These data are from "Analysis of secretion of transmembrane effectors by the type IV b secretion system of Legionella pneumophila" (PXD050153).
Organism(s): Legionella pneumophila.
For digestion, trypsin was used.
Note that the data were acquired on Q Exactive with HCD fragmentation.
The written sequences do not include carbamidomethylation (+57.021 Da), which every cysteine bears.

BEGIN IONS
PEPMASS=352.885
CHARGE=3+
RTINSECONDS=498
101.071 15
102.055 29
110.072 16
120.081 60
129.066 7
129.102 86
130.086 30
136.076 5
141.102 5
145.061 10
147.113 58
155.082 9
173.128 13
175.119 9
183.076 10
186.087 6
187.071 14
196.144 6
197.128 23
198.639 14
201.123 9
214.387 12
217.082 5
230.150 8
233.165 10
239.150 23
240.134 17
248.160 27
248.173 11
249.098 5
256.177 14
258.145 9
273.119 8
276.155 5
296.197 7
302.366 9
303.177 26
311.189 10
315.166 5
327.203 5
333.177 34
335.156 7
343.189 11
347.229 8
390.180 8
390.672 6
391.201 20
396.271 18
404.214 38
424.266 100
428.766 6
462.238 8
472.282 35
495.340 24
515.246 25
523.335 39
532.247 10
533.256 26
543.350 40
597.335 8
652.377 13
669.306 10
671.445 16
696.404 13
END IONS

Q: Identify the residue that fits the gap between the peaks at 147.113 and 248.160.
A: That is a gap of 101.047, so it matches threonine (T) (residue mass 101.048).

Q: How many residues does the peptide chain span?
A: 10 residues.

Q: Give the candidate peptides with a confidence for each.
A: {"ISGQKPVVTK": 0.99}

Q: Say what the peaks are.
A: 101.071 -> immonium Q, 129.102 -> y1-H2O, 130.086 -> y1-NH3, 147.113 -> y1, 173.128 -> a2, 201.123 -> b2, 230.150 -> a3, 240.134 -> b3-H2O, 248.160 -> y2, 258.145 -> b3, 273.119 -> SGQ internal, 296.197 -> PVV internal, 347.229 -> y3, 428.766 -> y8(2+), 472.282 -> y9(2+), 543.350 -> y5, 671.445 -> y6

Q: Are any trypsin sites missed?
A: Missed sites: 0.

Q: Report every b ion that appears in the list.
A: b2 and b3.

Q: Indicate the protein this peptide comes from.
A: Large ribosomal subunit protein uL5 (rplE, Q5ZYN1), residues 63 to 72.